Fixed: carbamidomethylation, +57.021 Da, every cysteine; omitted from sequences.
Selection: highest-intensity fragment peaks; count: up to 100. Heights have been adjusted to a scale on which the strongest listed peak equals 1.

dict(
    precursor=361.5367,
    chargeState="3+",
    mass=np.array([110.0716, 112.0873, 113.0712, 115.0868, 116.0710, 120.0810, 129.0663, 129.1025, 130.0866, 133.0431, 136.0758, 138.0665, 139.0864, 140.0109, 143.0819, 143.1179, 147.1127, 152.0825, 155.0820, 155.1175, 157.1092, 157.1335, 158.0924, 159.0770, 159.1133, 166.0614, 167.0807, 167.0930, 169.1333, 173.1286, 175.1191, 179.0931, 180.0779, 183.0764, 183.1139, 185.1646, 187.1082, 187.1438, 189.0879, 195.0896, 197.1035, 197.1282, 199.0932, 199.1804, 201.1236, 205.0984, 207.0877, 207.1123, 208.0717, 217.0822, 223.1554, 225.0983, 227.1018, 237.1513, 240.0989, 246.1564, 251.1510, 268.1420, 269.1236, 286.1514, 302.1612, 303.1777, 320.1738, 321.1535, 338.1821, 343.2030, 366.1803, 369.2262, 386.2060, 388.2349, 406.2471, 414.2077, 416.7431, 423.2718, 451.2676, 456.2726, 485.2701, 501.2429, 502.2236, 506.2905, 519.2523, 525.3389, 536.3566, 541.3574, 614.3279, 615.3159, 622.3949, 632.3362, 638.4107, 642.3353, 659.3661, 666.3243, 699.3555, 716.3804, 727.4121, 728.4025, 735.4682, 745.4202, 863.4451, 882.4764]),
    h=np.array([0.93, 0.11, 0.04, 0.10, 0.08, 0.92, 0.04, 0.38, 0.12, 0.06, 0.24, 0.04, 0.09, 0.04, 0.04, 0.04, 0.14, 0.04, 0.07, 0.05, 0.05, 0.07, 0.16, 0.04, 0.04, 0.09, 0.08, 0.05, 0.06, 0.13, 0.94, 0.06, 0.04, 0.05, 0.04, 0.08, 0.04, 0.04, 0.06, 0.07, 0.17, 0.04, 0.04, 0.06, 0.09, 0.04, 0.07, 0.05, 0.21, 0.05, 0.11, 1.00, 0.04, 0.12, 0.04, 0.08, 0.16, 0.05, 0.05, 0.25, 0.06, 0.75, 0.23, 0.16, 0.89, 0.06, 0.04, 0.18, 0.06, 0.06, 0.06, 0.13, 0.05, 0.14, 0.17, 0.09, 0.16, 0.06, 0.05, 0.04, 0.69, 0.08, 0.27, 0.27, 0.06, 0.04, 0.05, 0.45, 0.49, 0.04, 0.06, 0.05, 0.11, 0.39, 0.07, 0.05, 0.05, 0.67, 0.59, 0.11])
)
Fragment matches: 175.12 [y1] | 303.18 [y2] | 519.25 [y4] | 632.34 [y5] | 745.42 [y6] | 882.48 [y7] | 201.12 [b2] | 338.18 [b3] | 451.27 [b4] | 157.11 [y1-H2O] | 158.09 [y1-NH3] | 286.15 [y2-NH3] | 414.21 [y3-H2O] | 501.24 [y4-H2O] | 502.22 [y4-NH3] | 614.33 [y5-H2O] | 615.32 [y5-NH3] | 727.41 [y6-H2O] | 183.11 [b2-H2O] | 320.17 [b3-H2O] | 173.13 [a2] | 423.27 [a4] | 189.09 [int(SE-CO)] | 197.10 [int(SH-CO)] | 207.09 [int(SH-H2O)] | 217.08 [int(SE)] | 223.16 [int(HL-CO)] | 225.10 [int(SH)] | 251.15 [int(HL)] | 110.07 [Imm-H] | 112.09 [Imm-R-NH3]
Best match: LSHLLSEQR
Reliability: 99%
Mods: none
Molecular formula: C46H79N15O15
Precursor error: +0.2 ppm
Bonds covered: 6 of 8
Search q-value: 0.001
Measured neutral mass: 1081.588 Da
Residues the ladder does not order: L1-S2, S6-E7

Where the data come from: Species listed for the study: Spodoptera frugiperda and Trichoplusia ni. Recorded for this sample: strain: Sf21; material: cells; extract: tryptic peptides, high pH reversed-phase prefractionated; method: MaxQuant Andromeda peak list, HCD FTMS. Protease used: trypsin. Peaks come from MaxQuant's processed lists, in which most multiply charged fragments are given as 1+.